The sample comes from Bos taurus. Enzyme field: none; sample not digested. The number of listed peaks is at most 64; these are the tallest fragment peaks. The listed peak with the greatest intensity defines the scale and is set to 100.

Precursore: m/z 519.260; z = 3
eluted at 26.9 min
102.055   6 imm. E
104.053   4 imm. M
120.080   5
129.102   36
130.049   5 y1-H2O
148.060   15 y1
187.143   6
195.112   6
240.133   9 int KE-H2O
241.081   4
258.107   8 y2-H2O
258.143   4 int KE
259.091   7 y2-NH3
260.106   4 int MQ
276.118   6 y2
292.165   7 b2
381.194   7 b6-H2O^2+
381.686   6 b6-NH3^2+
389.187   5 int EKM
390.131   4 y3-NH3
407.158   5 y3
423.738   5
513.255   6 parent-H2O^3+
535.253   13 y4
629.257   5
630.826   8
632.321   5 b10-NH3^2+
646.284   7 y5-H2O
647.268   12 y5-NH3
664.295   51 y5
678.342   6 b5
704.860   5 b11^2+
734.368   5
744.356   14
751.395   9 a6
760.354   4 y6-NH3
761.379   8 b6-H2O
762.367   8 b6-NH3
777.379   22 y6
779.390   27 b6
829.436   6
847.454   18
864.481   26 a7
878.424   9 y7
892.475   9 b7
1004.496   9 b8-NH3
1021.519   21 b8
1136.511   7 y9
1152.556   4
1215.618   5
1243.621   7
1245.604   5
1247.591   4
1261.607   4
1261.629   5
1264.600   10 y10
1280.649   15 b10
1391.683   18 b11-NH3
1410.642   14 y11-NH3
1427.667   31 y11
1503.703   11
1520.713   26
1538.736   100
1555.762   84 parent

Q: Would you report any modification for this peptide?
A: No, there is none to report.

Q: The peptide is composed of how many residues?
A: Residue count: 12.

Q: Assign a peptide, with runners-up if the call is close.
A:
1. KYKEETIEKMQE (secure, 99%)

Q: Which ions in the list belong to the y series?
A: y1, y2, y3, y4, y5, y6, y7, y9, y10 and y11.

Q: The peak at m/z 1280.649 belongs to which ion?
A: mz=1280.649; ion=b10; description=the first 10 residues (KYKEETIEKM), charge 1+

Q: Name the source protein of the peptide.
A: Large ribosomal subunit protein uL24 (RPL26, P61257), residues 134 to 145 (other genes whose proteins hold it: 1).